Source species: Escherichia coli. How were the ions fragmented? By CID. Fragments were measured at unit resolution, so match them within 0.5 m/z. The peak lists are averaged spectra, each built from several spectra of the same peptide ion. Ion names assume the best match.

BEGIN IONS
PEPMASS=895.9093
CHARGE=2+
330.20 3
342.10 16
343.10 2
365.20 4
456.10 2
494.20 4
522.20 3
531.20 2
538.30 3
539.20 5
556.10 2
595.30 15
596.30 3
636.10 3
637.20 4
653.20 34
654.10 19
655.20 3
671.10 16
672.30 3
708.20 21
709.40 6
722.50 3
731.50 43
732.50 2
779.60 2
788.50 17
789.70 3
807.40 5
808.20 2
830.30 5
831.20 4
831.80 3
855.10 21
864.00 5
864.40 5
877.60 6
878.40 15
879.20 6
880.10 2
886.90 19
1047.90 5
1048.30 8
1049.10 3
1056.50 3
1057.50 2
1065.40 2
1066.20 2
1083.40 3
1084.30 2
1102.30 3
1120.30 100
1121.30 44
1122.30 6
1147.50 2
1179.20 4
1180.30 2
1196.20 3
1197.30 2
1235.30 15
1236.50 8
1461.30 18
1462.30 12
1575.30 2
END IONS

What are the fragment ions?
y3+ +M[Oxidation]AK at 365.20 | y4+ +E at 494.20 | y5+ +T at 595.30 | y6+ +L at 708.20 | y7+ +V at 807.40 | y10+ +PES at 1120.30 | y11+ +D at 1235.30 | y13+ +PE at 1461.30 | y13++ at 731.50 | y14++ +N at 788.50 | y15++ +S at 831.80 | b3+ +QSN at 330.20 | b5+ +PE at 556.10 | b6+ +D at 671.10 | b10+ at 1083.40 | b11+ +L at 1196.20 | y10-H2O+ at 1102.30 | b5-NH3+ at 539.20 | b6-H2O+ at 653.20 | b11-NH3+ at 1179.20 | p-H2O++ at 886.90 | y5+ isotope at 596.30 | b10+ isotope at 1084.30 | y10+ isotope at 1121.30 | b11-NH3+ isotope at 1180.30 | b11+ isotope at 1197.30 | y11+ isotope at 1236.50 | y13+ isotope at 1462.30

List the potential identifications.
QSNPEDPESVLTEM[Oxidation]AK, 0.99

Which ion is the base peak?
The peak at m/z 1120.30 is the ion y10+, which here means the last 10 residues (PESVLTEMAK), charge 1+.

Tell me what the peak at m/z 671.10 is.
m/z 671.10: b6+, the first 6 residues (QSNPED), charge 1+.

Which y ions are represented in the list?
y3, y4, y5, y6, y7, y10, y11, y13, y14 and y15.

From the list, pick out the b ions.
b3, b5, b6, b10 and b11.